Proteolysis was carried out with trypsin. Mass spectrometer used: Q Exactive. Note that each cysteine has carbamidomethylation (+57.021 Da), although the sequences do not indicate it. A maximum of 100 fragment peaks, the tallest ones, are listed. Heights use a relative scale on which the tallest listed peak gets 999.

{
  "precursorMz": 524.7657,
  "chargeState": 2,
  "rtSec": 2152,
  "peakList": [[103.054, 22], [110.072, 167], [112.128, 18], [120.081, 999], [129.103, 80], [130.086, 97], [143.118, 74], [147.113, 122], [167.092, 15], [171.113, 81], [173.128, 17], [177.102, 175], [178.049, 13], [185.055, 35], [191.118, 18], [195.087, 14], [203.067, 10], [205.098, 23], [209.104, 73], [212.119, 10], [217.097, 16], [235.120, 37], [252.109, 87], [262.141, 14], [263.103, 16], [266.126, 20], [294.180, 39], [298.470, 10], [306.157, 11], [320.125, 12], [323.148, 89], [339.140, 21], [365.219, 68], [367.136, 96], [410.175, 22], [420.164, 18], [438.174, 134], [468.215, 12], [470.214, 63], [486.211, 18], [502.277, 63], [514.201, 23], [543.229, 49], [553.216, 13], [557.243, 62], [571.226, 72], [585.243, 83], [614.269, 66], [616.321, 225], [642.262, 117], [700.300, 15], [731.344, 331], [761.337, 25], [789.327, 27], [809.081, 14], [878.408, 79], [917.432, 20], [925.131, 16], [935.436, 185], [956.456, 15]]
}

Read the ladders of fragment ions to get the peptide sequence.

Precursor neutral mass is 1047.517 Da (m/z 524.7657, charge state 2+).

With water plus a proton (19.018) as the starting point, the y ladder from the C-terminus reads:
y1 147.113: +128.095 = K
y2 294.180: +147.067 = F
y3 365.219: +71.039 = A
y4 502.277: +137.058 = H
y 616.321: +114.044 = possibly N, or G + G
y 731.344: +115.023 = D
y 878.408: +147.064 = F
y 935.436: +57.028 = G
From the last y ion up to MH+: 113.09 = L/I

Together the steps give LGFD[114.044 Da]HAFK, with each open stretch written as its mass. Leu and Ile weigh the same, so both are written L.

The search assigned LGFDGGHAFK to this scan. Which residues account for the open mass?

The gap of 114.044 is GG, calculated 114.043.
Its calculated mass is 1047.514 Da, and the precursor gives 1047.517.

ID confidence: confident, 99%
Interpreted peaks:
110.072	imm. H
120.081	imm. F
129.103	y1-H2O
130.086	y1-NH3
143.118	a2
147.113	y1
167.092	int(GH-CO)
171.113	b2
177.102	int(GF-CO)
195.087	int(GH)
205.098	int(GF)
209.104	int(HA)
252.109	int(GGH)
263.103	int(FD)
266.126	int(GHA)
294.180	y2
320.125	int(GFD)
323.148	int(GGHA)
365.219	y3
367.136	int(DGGH)
468.215	y9++
502.277	y4
616.321	y6
731.344	y7
878.408	y8
917.432	y9-H2O
935.436	y9